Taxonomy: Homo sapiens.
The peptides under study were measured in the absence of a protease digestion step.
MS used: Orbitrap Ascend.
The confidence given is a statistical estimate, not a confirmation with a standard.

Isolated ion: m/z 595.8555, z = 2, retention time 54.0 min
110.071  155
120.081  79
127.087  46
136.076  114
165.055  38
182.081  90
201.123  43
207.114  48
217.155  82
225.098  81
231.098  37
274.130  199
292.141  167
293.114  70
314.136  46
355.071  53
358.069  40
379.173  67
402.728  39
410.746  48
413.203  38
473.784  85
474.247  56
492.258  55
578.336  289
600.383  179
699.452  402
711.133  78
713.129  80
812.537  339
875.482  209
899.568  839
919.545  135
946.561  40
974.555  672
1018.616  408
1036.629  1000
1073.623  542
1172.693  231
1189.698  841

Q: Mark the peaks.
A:
* 1036.629 = y10
* 899.568 = y9
* 974.555 = b10
* 1073.623 = b11
* 1018.616 = y10-18
* 699.452 = y7
* 812.537 = y8
* 875.482 = b9
* 274.130 = b3-18
* 600.383 = y6
* 292.141 = b3
* 110.071 = H immonium
* 217.155 = y2
* 225.098 = int(HS)
* 379.173 = b4
* 474.247 = b5-18
* 492.258 = b5
* 127.087 = a2
* 201.123 = int(SI)
* 946.561 = a10
* 402.728 = b8(2+)

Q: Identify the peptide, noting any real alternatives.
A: GPHSIVGRAVVV
ID confidence: almost certain
Alternatives: -

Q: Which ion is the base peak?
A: m/z 1036.629 = y10; the last 10 residues (HSIVGRAVVV), charge 1+.